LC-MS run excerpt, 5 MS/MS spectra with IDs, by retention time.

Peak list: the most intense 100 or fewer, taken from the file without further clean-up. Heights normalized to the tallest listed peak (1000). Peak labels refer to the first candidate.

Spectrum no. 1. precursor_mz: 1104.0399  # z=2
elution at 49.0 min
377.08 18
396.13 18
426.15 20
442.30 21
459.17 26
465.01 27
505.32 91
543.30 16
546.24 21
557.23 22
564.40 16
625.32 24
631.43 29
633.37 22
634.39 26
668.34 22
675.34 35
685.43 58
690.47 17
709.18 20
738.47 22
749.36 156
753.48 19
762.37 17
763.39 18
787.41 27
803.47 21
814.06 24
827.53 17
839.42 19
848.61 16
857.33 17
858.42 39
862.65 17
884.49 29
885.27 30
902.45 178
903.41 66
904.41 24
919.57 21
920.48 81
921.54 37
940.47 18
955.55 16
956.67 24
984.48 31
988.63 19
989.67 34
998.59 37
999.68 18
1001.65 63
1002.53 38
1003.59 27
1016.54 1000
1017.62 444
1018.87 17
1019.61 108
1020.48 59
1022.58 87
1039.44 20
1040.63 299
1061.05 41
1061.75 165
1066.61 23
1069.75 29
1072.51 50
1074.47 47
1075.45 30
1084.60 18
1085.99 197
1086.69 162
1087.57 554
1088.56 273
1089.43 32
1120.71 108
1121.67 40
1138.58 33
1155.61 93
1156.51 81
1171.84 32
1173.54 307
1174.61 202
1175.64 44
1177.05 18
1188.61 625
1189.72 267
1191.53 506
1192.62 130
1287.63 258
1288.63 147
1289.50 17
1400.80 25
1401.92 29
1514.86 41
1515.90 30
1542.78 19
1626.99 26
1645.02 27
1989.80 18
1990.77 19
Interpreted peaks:
ion	m/z
y10	1016.54
y12	1188.61
y11	1087.57
b11	1191.53
y10+i	1017.62
b11-18	1173.54
y11+i	1088.56
y12+i	1189.72
y13	1287.63
b11-18+i	1174.61
b8-18 or y9-17	902.45
b12	1288.63
b11+i	1192.62
b9	1019.61
b10	1120.71
b8	920.48
b9+i	1020.48
y15	1514.86
b10+i	1121.67
b8+i	921.54
y10-18	998.59
b6-18	675.34
y15+i	1515.90
b4-18	459.17
y14	1400.80
y9	919.57
b5-18	546.24
y10-18+i	999.68
y6	690.47
b12+i	1289.50
Hits:
* EVM[+15.9949]TSENLVTAPAGTTLEEAK - 99%
Bond coverage: 8 of 20
Species: Butyrivibrio fibrisolvens
Observed mass: 2206.065 Da
Stretches of unproven order: E1-E6, A13-T15, T16-K21

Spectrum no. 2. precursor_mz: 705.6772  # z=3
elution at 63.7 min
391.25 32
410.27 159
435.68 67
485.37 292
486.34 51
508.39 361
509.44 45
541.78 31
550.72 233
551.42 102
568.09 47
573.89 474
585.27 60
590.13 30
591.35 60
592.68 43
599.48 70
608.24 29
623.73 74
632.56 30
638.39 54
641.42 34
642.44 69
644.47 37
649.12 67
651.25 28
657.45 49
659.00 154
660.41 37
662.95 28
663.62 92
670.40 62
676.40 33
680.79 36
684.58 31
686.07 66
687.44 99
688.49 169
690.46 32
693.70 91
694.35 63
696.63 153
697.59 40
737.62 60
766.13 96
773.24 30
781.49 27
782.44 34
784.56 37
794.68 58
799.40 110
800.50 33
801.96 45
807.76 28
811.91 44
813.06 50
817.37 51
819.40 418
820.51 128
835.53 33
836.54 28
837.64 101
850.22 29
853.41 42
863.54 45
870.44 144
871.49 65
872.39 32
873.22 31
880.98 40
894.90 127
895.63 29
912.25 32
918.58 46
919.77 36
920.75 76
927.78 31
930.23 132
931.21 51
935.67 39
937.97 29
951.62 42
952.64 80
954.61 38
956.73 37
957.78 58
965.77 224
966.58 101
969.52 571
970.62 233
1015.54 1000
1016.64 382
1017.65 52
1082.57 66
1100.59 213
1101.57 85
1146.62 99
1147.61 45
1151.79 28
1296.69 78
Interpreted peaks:
ion	m/z
y9	1015.54
b10	969.52
y10(2+)	573.89
y7	819.40
y9+i	1016.64
y9(2+)	508.39
b10(2+)	485.37
b10+i	970.62
b11(2+)	550.72
y18(2+)	965.77
b11	1100.59
b14-18(2+)	688.49
y7(2+)	410.27
y12(2+)	659.00
b9	870.44
y7+i	820.51
b8	799.40
y10	1146.62
y14(2+)	766.13
b11+i	1101.57
b13	1296.69
b11-18	1082.57
b9+i	871.49
b6	585.27
y5	591.35
y10+i	1147.61
b9-17	853.41
b8-17	782.44
b8+i	800.50
Hits:
* ANNADVTIAVMPVPMEEASR - 99%
Bond coverage: 8 of 19
Species: Butyrivibrio fibrisolvens
Observed mass: 2114.010 Da
Stretches of unproven order: A1-N2, N3-V6, T7-I8, P12-V13, P14-M15, E16-R20

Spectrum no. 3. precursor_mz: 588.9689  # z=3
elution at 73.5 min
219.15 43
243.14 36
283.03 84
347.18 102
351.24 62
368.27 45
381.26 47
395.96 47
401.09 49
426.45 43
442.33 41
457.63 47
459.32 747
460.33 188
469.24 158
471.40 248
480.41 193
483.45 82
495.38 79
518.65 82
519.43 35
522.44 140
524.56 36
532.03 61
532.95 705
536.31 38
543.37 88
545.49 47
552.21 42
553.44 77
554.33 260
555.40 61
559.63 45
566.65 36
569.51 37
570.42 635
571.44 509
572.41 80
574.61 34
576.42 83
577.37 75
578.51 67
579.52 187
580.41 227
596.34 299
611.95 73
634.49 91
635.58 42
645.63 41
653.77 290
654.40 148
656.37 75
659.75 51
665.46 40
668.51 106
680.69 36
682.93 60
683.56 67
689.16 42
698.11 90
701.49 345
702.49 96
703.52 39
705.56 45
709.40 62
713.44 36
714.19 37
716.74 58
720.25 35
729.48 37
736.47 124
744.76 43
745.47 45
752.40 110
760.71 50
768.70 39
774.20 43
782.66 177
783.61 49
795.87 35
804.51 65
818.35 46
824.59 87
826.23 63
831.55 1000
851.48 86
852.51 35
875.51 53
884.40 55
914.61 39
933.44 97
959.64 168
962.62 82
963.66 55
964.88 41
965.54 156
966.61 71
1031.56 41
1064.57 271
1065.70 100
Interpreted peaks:
ion	m/z
y4	459.32
b9(2+)	532.95
y6	701.49
b11(2+)	653.77
b9	1064.57
b10-18(2+)	580.41
y4+i	460.33
b8	965.54
b6	752.40
b9+i	1065.70
y6+i	702.49
b7	851.48
b8(2+)	483.45
b8+i	966.61
y4-17	442.33
y8	914.61
b7+i	852.51
Hits:
* YINDM[+15.9949]VVNVLEGNLR - 90%
Bond coverage: 5 of 14
Species: Butyrivibrio fibrisolvens
Observed mass: 1763.885 Da
Stretches of unproven order: Y1-V6, L10-E11, G12-R15

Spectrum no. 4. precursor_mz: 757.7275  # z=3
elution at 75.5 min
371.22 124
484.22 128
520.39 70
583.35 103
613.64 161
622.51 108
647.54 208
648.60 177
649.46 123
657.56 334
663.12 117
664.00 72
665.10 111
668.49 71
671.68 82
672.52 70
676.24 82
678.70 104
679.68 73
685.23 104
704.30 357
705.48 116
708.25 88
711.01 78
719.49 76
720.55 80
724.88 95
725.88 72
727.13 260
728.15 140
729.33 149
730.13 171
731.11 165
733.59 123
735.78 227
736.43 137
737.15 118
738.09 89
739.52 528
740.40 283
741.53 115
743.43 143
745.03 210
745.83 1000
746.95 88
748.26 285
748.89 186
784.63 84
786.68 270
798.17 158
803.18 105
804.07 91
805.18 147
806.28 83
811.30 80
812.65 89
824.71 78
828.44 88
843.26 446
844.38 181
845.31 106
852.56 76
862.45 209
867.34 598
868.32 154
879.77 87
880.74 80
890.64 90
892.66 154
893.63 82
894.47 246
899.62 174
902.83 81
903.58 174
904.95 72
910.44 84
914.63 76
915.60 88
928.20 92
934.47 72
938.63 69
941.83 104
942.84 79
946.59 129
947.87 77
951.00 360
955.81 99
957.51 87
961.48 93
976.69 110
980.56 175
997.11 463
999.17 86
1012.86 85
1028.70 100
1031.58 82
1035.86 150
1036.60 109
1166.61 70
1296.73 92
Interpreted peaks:
ion	m/z
y19-18(2+)	997.11
b18(2+)	951.00
y6	704.30
b17(2+)	894.47
y8	862.45
y5	647.54
b7	736.43
y4	484.22
y3	371.22
y18(2+)	955.81
b12	1296.73
y9-18	957.51
b15(2+)	784.63
b9	938.63
Hits:
* FLTSAESTTTWAIGTGYLPVR - 99%
Bond coverage: 9 of 20
Species: Butyrivibrio fibrisolvens
Observed mass: 2270.161 Da
Stretches of unproven order: F1-T3, S4-S7, T10-A12, G14-T15, P19-R21

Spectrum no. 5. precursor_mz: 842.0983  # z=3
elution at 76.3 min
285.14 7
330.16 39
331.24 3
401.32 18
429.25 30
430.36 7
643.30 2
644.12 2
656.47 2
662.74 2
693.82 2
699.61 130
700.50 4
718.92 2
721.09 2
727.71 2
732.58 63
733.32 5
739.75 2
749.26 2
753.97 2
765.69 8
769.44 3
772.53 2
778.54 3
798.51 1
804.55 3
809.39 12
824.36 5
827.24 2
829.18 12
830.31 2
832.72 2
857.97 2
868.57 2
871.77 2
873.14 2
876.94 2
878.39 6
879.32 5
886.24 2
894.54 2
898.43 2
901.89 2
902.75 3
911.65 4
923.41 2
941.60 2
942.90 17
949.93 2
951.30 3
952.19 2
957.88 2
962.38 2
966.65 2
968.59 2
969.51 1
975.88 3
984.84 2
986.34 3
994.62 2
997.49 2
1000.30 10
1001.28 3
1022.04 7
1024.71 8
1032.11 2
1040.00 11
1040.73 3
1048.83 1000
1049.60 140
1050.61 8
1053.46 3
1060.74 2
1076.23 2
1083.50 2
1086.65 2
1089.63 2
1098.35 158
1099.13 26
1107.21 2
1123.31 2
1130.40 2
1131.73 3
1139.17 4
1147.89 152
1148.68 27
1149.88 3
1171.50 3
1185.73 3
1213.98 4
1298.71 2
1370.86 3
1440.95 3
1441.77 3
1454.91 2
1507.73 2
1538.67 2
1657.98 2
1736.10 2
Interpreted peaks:
ion	m/z
y19(2+)	1048.83
y20(2+)	1098.35
y21(2+)	1147.89
y19(3+)	699.61
y20(3+)	732.58
b3	330.16
b4	429.25
b4+i	430.36
Hits:
* VMVVPDQVTDADMVILAHDISQK - 90%
Bond coverage: 3 of 22
Species: Butyrivibrio fibrisolvens
Observed mass: 2523.273 Da
Stretches of unproven order: V1-M2, P5-K23

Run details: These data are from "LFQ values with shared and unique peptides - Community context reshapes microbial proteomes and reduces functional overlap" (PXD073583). The sample: medium: YCFA medium. Cleavage enzyme: trypsin. The spectra were recorded with CID fragmentation. The fragment scans are low resolution (about ±0.5 m/z).